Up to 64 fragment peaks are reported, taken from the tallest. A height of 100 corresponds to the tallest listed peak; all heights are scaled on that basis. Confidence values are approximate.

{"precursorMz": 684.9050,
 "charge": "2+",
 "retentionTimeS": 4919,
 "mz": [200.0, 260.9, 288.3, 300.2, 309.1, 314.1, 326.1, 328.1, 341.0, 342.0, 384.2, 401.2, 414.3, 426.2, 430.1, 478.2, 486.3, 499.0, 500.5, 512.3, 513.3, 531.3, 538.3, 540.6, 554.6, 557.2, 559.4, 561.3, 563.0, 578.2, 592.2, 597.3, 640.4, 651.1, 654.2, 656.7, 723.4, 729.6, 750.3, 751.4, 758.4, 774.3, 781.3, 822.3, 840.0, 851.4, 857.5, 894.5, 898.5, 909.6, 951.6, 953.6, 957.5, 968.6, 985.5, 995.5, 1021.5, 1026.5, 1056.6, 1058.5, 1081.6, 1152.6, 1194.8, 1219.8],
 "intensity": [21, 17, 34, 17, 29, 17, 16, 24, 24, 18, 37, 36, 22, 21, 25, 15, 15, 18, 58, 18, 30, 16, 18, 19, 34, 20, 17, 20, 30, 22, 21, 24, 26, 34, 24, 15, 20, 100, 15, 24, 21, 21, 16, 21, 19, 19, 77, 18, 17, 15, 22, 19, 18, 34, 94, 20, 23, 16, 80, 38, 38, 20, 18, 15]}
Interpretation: LAQAQQTQVLLR
Estimated confidence: very high, 99%
Mods: none
Molecular formula: C59H105N19O18
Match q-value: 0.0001
Order not shown by the fragments: L1-Q3, T7-Q8
Fragment assignments: y2 = 288.3; b4 = 384.2; y3 = 401.2; y4 = 500.5; b5 = 512.3; b6 = 640.4; b7-H2O = 723.4; y6 = 729.6; b8-H2O = 851.4; y7 = 857.5; b9-NH3 = 951.6; b9 = 968.6; y8 = 985.5; y9 = 1056.6; b10 = 1081.6; b11 = 1194.8

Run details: The sample was taken from Leishmania donovani. Recorded for this sample: strain: HU3; material: promastigote cells; time: mid-logarithmic growth phase; medium: RPMI with 10% fetal bovine serum and hemin. Digestion: trypsin. Tandem mass spectra were obtained on LTQ Orbitrap Velos. Expect fragment mass errors of up to 0.5 m/z.